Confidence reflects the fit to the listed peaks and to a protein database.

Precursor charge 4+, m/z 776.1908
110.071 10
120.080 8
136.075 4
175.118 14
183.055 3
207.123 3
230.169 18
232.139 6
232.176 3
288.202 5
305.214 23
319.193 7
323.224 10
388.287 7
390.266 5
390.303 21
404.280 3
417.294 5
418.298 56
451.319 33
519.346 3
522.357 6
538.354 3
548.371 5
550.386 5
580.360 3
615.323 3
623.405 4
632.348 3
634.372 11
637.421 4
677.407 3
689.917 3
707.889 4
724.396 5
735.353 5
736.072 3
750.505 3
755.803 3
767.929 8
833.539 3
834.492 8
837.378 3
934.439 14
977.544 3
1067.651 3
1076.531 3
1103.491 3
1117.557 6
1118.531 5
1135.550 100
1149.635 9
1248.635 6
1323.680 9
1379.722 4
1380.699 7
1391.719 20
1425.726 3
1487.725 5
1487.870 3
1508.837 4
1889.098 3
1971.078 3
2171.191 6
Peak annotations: immonium H 110.071 | immonium Y 136.075 | cleaved tag 305.214 | a_1 390.303 | b_1 418.298 | y_1 451.319 | b_2 519.346 | y_2 550.386 | b_3 634.372 | y_3 637.421 | y_4 750.505 | y_5-CH4SO 833.539 | b_5 834.492 | b_12-NH3^2+ 977.544 | y_7-CH4SO 1067.651 | b_8 1149.635 | b_12 1971.078
Proposed peptides: {"[TMTpro]-LTDISVTDPEK[TMTpro]YPHM[Oxidation]LSVK[TMTpro]": "very high, 99%"}
Elemental formula: C121[13C]21H232N26[15N]6O41S
Calculated monoisotopic mass: 3100.7300 Da
Precursor error: +1.3 ppm
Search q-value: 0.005
Precursor neutral mass: 3100.734 Da
Residues the ladder does not order: I4-S5, V6-D8, P9-Y12, P13-M15

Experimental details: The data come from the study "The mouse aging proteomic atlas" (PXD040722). The sample is from Mus musculus. Peptides were produced with trypsin as the protease. What were the spectra measured on? Orbitrap Fusion Lumos.